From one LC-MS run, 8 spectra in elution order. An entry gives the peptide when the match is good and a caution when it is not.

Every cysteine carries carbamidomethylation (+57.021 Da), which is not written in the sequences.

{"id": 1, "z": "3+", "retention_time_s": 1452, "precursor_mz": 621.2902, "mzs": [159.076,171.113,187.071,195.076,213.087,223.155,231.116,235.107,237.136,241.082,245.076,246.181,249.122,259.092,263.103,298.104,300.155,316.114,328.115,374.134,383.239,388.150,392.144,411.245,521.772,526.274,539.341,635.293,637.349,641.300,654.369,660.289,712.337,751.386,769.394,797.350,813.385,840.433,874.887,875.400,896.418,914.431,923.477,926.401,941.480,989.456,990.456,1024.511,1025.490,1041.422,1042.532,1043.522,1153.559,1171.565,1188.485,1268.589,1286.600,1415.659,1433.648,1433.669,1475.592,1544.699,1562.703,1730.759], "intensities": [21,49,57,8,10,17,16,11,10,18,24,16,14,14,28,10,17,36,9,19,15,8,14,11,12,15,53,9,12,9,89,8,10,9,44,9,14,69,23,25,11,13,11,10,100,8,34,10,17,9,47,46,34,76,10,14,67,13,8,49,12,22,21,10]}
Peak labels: 159.076 = internal GE-CO; 171.113 = b2; 187.071 = internal GE; 235.107 = internal FD-CO; 237.136 = internal HV; 241.082 = internal EE-H2O; 245.076 = internal DE; 246.181 = y2; 259.092 = internal EE; 263.103 = internal FD; 298.104 = internal GEE-H2O; 300.155 = b3; 316.114 = internal GEE; 374.134 = internal EFD-H2O; 383.239 = y3; 392.144 = internal EFD; 521.772 = y9²⁺; 539.341 = y4; 635.293 = y11-NH3²⁺; 637.349 = y5-NH3; 654.369 = y5; 751.386 = y6-H2O; 769.394 = y6; 840.433 = y7; 874.887 = y15²⁺; 923.477 = y8-H2O; 941.480 = y8; 1024.511 = y9-H2O; 1025.490 = y9-NH3; 1042.532 = y9; 1153.559 = y10-H2O; 1171.565 = y10; 1268.589 = y11-H2O; 1286.600 = y11; 1415.659 = y12-H2O; 1433.669 = y12; 1544.699 = y13-H2O; 1562.703 = y13; 1730.759 = y15-H2O
Best hit: LGEEFDETTADDRHVK
Match confidence: 0.99
Theoretical neutral mass: 1860.8490 Da

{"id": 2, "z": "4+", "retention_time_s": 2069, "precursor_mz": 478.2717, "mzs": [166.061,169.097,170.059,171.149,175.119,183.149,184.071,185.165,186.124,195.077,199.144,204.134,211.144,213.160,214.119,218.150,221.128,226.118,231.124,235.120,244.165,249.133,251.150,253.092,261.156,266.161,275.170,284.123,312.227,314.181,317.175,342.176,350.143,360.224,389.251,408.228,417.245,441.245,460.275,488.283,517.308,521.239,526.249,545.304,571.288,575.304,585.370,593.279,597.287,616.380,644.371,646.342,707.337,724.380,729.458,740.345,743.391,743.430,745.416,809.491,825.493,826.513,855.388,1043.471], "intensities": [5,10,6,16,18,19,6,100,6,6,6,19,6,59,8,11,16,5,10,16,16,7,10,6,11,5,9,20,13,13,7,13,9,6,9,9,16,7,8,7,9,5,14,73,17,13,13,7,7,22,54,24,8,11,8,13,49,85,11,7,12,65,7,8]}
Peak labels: 175.119 = y1; 186.124 = y3-H2O²⁺; 249.133 = b2-NH3; 266.161 = b2; 389.251 = y3; 408.228 = b7-NH3²⁺; 517.308 = y4; 616.380 = y5; 729.458 = y6; 809.491 = y7-NH3; 826.513 = y7
Best hit: KHLEINPDHPIVQTLR
Match confidence: 0.90
Theoretical neutral mass: 1909.0534 Da

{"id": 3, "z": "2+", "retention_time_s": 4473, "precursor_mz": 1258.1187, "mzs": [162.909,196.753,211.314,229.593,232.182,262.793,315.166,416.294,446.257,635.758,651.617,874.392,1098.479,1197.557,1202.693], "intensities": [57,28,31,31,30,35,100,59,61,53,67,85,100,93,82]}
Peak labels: 315.166 = y3-H2O; 446.257 = y4; 874.392 = b7; 1098.479 = b9; 1197.557 = b10
Best hit: WDTEDKVSHVSTGGGASLELLEGK
Match confidence: 0.60
Next best: none of these (0.40)

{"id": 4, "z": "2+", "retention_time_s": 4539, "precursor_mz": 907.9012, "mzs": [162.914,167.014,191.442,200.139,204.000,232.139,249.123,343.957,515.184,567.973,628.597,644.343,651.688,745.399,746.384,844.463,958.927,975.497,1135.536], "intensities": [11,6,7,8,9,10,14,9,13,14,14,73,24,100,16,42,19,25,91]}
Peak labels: 232.139 = y2; 249.123 = a2; 644.343 = y7; 745.399 = y8; 844.463 = y9; 975.497 = y10; 1135.536 = y11
Best hit: FETGNMCMVTGGANLGR
Match confidence: 0.90
Theoretical neutral mass: 1813.7910 Da

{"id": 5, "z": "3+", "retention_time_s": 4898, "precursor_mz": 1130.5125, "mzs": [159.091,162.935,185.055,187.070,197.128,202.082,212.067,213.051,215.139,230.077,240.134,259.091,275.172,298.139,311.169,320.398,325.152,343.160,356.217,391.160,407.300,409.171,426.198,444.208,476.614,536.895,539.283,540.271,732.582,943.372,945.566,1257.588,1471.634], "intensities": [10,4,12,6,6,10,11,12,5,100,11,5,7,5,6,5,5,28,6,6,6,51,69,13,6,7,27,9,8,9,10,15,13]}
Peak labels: 159.091 = imm(W); 187.070 = internal GE; 197.128 = internal LT-H2O; 202.082 = a2; 212.067 = b2-H2O; 213.051 = b2-NH3; 215.139 = internal LT; 230.077 = b2; 259.091 = internal EE; 275.172 = y2; 325.152 = b3-H2O; 343.160 = b3; 426.198 = b4-H2O; 444.208 = b4; 539.283 = b5-H2O; 540.271 = b5-NH3; 1257.588 = y11
Best hit: DNLTLWTSDTQGDGEEQNKPALQDAEEEKQ
Match confidence: 0.60
Next best: none of these (0.40)

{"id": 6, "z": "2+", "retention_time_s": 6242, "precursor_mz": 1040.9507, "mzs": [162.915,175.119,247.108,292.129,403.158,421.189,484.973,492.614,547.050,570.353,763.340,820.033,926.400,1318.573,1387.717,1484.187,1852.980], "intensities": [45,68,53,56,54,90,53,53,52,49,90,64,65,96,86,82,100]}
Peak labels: 175.119 = y1; 292.129 = internal YQ; 403.158 = b3-H2O; 421.189 = y3; 763.340 = b6; 926.400 = y7; 1318.573 = b11
Best hit: EYQLNDSAAYYLNDMDR
Match confidence: 0.90
Theoretical neutral mass: 2079.8844 Da

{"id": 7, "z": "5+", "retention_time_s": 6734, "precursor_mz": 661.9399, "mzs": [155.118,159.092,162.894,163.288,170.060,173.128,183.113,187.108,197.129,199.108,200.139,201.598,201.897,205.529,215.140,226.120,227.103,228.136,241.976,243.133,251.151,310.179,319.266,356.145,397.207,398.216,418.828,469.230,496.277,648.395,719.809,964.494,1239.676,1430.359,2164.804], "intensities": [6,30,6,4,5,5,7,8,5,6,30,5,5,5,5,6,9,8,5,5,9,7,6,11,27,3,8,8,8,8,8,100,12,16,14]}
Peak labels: 159.092 = imm(W); 187.108 = internal SV; 199.108 = y3²⁺; 200.139 = a2; 215.140 = internal EI-CO; 227.103 = internal PE; 228.136 = b2; 243.133 = internal EI; 251.151 = internal IH; 310.179 = y2; 356.145 = internal PEE; 397.207 = y3; 469.230 = internal PEEL; 496.277 = y4; 964.494 = y8; 1239.676 = y10
Best hit: NIIHGSDSVDSANKEISLWFKPEELVSYK
Match confidence: 0.60
Next best: none of these (0.40)

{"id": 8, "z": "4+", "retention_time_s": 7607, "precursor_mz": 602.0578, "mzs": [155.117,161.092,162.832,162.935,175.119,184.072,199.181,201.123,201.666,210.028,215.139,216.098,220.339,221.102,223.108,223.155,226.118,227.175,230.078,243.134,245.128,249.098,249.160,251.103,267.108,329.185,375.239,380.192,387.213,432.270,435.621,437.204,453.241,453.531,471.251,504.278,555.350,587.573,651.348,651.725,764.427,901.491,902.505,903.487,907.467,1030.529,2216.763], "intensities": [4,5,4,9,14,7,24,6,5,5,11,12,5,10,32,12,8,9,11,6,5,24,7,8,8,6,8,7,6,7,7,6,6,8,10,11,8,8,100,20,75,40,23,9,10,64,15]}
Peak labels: 175.119 = y1; 201.123 = internal LS; 215.139 = internal IE-CO; 223.108 = internal SY-CO; 230.078 = b2; 243.134 = internal IE; 245.128 = y2-NH3; 249.098 = internal EH-H2O; 251.103 = internal SY; 267.108 = internal EH; 375.239 = y3; 380.192 = internal IEH; 453.241 = b4-H2O; 471.251 = b4; 504.278 = y4; 651.348 = y5; 764.427 = y6; 901.491 = y7; 1030.529 = y8
Best hit: NDKLAQDNLSYIEHIFEISR
Match confidence: 0.90
Theoretical neutral mass: 2404.2023 Da

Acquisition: Tissue lysis, acetone precipitation, reduction and alkylation, trypsin digestion, ZipTip C18 cleanup; nano-LC on a 50 cm PepMap C18 column with a Q Exactive, data-dependent top-10 HCD, label-free quantification. The proteins had been digested by trypsin. The instrument was Q Exactive.